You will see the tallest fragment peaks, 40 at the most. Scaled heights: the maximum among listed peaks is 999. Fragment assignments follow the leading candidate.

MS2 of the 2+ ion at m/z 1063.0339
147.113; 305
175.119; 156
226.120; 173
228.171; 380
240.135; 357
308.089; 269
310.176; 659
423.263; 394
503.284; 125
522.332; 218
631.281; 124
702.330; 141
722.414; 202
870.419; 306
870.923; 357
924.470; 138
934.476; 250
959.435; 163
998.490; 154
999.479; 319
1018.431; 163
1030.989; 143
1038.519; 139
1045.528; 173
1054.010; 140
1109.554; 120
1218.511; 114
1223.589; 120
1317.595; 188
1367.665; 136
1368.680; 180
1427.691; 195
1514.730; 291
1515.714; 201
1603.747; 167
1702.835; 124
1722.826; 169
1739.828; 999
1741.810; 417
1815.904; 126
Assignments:
ion	m/z
y1+	147.113
internal-PQ	226.120
internal-VK	228.171
b3-H2O+	240.135
y2+	310.176
y3+	423.263
y4+	522.332
b14++	702.330
y6+	722.414
y16++	870.419
y16++ 13C	870.923
y8+	924.470
y17++	934.476
b10-NH3+	999.479
y9+	1038.519
y10+	1109.554
y11+	1223.589
y13+	1427.691
y14+	1514.730
b16+	1603.747
b17+	1702.835
y16-NH3+	1722.826
y16+	1739.828
b18+	1815.904
What it could be:
1. GTVKPQSGFNANSDAEVLYK, 99%
Elemental formula: C93H145N25O32; Monoisotopic mass: 2124.0487 Da; Precursor error: +2.1 ppm; Explained intensity: 70%; Precursor neutral mass: 2124.053 Da

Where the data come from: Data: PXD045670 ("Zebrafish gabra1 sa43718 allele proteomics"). Organism: Danio rerio. Conditions of this sample: material: whole brain homogenate. Digestion enzyme: trypsin. Instrument used: Q Exactive.